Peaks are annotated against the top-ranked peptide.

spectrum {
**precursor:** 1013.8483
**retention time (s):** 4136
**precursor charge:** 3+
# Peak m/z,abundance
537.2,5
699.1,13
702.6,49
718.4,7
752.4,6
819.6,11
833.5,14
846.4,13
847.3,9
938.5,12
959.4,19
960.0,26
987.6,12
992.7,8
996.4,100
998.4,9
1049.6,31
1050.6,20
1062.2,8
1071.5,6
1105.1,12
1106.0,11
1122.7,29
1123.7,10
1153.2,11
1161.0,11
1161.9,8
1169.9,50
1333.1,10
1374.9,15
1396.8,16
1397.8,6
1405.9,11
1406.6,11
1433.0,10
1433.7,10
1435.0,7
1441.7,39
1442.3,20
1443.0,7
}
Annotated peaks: 996.4 = b14^2, 1169.9 = b17^2, 702.6 = y4, 1049.6 = y7, 1122.7 = b7, 1050.6 = y7+i, 959.4 = y14^2, 1396.8 = y10, 699.1 = y10^2, 846.4 = b5, 1105.1 = b16^2, 1333.1 = b20^2, 1123.7 = b7+i, 847.3 = b5+i, 992.7 = b6-NH3, 718.4 = b4, 1397.8 = y10+i
Leading candidate: [TMT6plex]-FNLNQYLPNFYPLDMSEPQTK[TMT6plex] with a sodium ion in place of a proton (+21.982 Da); the site is not settled [possible]

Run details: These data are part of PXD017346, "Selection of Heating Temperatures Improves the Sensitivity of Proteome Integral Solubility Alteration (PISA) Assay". The sample was obtained from Homo sapiens. Experimental condition: material: cell line lysate. The digest was prepared with trypsin. For these measurements the instrument was Orbitrap Fusion and fragmentation was done by CID. The fragment scans are low resolution (about ±0.5 m/z).